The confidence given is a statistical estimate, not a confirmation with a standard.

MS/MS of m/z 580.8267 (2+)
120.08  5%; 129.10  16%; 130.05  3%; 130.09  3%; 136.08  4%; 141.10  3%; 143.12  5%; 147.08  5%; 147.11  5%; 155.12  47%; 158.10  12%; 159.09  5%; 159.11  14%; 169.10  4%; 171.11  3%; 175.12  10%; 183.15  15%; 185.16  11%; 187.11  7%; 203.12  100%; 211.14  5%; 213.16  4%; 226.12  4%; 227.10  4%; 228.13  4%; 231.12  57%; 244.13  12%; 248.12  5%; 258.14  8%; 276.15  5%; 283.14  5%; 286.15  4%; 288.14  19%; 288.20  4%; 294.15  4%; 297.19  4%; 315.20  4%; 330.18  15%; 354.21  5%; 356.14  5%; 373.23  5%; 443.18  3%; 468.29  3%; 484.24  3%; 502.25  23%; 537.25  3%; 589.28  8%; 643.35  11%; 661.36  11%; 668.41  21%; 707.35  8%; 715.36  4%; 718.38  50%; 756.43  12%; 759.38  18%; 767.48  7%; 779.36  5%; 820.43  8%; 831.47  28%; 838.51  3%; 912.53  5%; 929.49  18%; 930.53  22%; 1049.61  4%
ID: MVVLGSSALQR
Reliability: confident, 99%
Modified residues: none | Calculated mass: 1159.6383 Da | Precursor mass error: +0.4 ppm | Intensity explained: 44% | Bond coverage: 5 of 10 | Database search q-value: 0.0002 | Organism: Mus musculus | Precursor neutral mass: 1159.639 Da | Termini: one end was not made by the enzyme | Order not fixed by the main ion series: M1-V2, S6-Q10
Annotated peaks:
203.12	a2
231.12	b2
718.38	y7
831.47	y8
330.18	b3
185.16	internal VL-CO
643.35	y6-H2O
661.36	y6
175.12	y1
258.14	internal LGS
143.12	internal LG-CO
912.53	y9-H2O
213.16	internal VL
286.15	y2-NH3
171.11	internal LG

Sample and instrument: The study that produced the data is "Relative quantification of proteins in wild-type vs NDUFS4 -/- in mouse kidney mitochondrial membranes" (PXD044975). The sample under study is from Mus musculus. Sample details: material: kidney mitochondrial membranes; genotype: wild type; health: healthy; time: age 4-5 weeks. enzyme=trypsin. Instrument used: Q Exactive HF. Fragmentation used: HCD.